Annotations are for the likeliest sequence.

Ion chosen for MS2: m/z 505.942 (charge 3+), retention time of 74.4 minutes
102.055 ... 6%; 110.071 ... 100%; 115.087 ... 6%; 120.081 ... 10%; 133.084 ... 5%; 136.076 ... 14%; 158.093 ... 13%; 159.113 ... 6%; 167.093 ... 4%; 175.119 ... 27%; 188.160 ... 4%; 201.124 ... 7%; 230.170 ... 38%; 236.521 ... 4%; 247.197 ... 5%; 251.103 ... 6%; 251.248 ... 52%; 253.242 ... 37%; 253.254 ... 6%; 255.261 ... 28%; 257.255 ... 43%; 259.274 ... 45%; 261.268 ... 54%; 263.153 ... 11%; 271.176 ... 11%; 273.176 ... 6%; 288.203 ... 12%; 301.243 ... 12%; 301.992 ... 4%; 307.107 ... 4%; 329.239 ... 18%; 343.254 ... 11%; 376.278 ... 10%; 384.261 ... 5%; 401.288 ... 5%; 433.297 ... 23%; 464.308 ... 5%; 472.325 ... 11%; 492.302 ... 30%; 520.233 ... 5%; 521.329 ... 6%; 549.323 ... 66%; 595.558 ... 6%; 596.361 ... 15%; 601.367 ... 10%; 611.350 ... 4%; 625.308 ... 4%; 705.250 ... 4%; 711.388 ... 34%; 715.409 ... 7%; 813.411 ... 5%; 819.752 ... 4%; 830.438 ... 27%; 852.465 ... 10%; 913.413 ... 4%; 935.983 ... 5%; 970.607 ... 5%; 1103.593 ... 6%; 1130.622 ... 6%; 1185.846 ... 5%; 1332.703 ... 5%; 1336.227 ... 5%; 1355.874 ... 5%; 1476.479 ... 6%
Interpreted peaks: {"immonium E": 102.055, "immonium H": 110.071, "immonium Y": 136.076, "y(1)-NH3": 158.093, "y(1)": 175.119, "intact tag": 230.170, "y(2)-NH3": 271.176, "y(2)": 288.203, "a(1)": 301.243, "b(1)": 329.239, "y(3)-NH3": 384.261, "y(3)": 401.288, "a(2)": 464.308, "y(4)": 472.325, "b(2)": 492.302, "a(3)": 521.329, "b(3)": 549.323, "y(5)": 601.367, "y(6)": 715.409, "y(7)-NH3": 813.411, "y(7)": 830.438}
Candidate sequences:
1) (tmt)-VYGHDNEALIR | 99%
PTMs: a TMT 6/10/11-plex tag on the N-terminus; Chemical formula: C64[13C]4H107N18[15N]O20; Backbone bonds with an ion: 10 of 10; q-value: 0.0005; Organism: Mytilus galloprovincialis; Order taken from the database: none

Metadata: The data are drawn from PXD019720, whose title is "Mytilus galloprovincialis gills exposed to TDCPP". Organism: Mytilus galloprovincialis. The peptides result from digestion with trypsin. The mass spectrometer used for acquisition was LTQ Orbitrap Elite.